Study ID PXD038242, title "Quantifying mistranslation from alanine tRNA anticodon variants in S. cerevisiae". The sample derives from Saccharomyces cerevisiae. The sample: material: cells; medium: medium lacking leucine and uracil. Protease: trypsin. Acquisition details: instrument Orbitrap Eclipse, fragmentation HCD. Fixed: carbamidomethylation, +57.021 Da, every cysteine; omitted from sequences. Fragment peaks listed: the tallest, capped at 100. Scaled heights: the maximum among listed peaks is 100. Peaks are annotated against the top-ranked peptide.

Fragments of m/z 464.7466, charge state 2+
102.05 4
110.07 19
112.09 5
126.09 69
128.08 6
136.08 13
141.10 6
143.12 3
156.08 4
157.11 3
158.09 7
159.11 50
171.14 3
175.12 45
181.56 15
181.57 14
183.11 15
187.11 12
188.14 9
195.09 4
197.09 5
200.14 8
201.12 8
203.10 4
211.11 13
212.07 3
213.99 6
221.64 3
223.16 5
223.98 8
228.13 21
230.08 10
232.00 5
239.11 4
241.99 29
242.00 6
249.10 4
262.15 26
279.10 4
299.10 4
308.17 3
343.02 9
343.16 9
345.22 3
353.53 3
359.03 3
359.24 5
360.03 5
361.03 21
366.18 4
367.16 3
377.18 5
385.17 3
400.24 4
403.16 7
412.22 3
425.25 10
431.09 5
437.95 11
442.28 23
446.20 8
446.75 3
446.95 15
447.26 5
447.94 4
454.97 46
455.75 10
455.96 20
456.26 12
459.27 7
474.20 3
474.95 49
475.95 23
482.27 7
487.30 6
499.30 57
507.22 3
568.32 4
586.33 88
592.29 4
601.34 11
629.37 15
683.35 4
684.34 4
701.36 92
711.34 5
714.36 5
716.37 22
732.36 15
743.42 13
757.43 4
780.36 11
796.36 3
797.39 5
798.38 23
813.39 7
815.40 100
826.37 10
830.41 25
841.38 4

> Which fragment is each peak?
mz,ion
175.12,y1 +R
345.22,y2 +K(+42.01)
442.28,y3 +P
499.30,y4 +G
586.33,y5 +S
701.36,y6 +D
815.40,y7 +N
228.13,b2 +IN
343.16,b3 +D
157.11,y1-H2O
158.09,y1-NH3
425.25,y3-NH3
482.27,y4-NH3
568.32,y5-H2O
683.35,y6-H2O
684.34,y6-NH3
797.39,y7-H2O
798.38,y7-NH3
211.11,b2-NH3
200.14,a2
112.09,imm(R-NH3)
126.09,imm(K(ac)-NH3)
143.12,imm(K(ac))

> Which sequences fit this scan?
INDSGPK(+42.01)R
Reliability: 0.99

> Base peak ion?
m/z 815.40, ion y7, the last 7 residues (NDSGPKR), charge 1+.

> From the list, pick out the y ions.
y1, y2, y3, y4, y5, y6 and y7.